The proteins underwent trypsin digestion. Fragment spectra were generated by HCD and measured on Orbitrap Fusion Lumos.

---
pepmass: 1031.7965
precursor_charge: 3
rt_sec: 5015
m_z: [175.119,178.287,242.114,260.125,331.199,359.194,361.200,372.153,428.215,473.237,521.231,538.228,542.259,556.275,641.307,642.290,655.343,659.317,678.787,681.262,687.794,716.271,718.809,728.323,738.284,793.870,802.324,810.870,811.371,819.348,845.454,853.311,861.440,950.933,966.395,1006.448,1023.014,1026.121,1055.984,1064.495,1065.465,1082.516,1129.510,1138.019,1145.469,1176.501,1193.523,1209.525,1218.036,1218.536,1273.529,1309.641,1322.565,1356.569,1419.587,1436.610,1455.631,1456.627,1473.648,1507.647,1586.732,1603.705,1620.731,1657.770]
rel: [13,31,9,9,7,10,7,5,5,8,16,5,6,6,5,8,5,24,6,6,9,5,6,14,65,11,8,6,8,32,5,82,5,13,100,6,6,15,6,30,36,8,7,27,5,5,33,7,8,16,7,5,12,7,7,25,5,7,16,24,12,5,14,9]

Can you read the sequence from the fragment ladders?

Taking the precursor at m/z 1031.7965 with its charge of 3+, we get a neutral mass of 3092.368 Da.

Stepping through the y ions from the C-terminus, beginning from water plus a proton (19.018):
y1 175.119: +156.101 = R
y2 361.200: +186.081 = W
y3 521.231: +160.031 = C(+57.02)
y4 681.262: +160.031 = C(+57.02)
y5 738.284: +57.022 = G
y6 853.311: +115.027 = D
y7 966.395: +113.084 = L/I
y8 1065.465: +99.070 = V
y9 1193.523: +128.058 = Q
y10 1322.565: +129.042 = E
y11 1436.610: +114.045 = N
y12 1507.647: +71.037 = A
y13 1620.731: +113.084 = L/I
Last y ion to whole peptide (MH+): 1472.64 = a gap that this step does not resolve

b series, read from the N-terminus, starting from a proton (1.007):
b(n) 260.125: +259.118 = a gap (could be C(+57.02) + V, or K + M, or M + Q, in either order)
b(n) 359.194: +99.069 = V
b(n) 473.237: +114.043 = N
b(n) 659.317: +186.080 = W
b(n) 819.348: +160.031 = C(+57.02)
b(n) 1145.469: +326.121 = a mass that would fit Y + Y
b(n) 1273.529: +128.060 = Q
b(n) 1473.648: +200.119 = a gap (could be L/I + S, or T + V, in either order)
b(n) 1586.732: +113.084 = L/I
b(n) 1657.770: +71.038 = A

That gives [gap 259.118]VNWC(cam)[gap 326.121]Q[gap 200.119]LANEQVLDGC(cam)C(cam)WR; these steps do not settle the rest. Read L as L or I.

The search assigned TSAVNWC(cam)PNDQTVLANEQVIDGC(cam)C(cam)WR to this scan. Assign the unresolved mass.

Gap 259.118 -> TSA (259.117)
Gap 326.121 -> PND (326.123)
Gap 200.119 -> TV (200.116)
Peptide mass: 3092.354 Da (calculated).

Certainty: very high, 99%
Ion assignments: y1 at 175.119, b3-H2O at 242.114, b3 at 260.125, a4 at 331.199, b4 at 359.194, y2 at 361.200, internal NEQ at 372.153, internal LANE at 428.215, b5 at 473.237, y3 at 521.231, b6-H2O at 641.307, b6-NH3 at 642.290, b6 at 659.317, y4 at 681.262, y11^2 at 718.809, y5 at 738.284, b7-NH3 at 802.324, y13^2 at 810.870, y13^2 iso1 at 811.371, b7 at 819.348, y6 at 853.311, y7 at 966.395, p-NH3^3 at 1026.121, y8 at 1065.465, y19-NH3^2 at 1129.510, y19^2 at 1138.019, b10 at 1145.469, y9-NH3 at 1176.501, y9 at 1193.523, y20-NH3^2 at 1209.525, y20^2 at 1218.036, y20^2 iso1 at 1218.536, b11 at 1273.529, y10 at 1322.565, b12-H2O at 1356.569, y11-NH3 at 1419.587, y11 at 1436.610, b13-H2O at 1455.631, b13-NH3 at 1456.627, b13 at 1473.648, y12 at 1507.647, b14 at 1586.732, y13-NH3 at 1603.705, y13 at 1620.731, b15 at 1657.770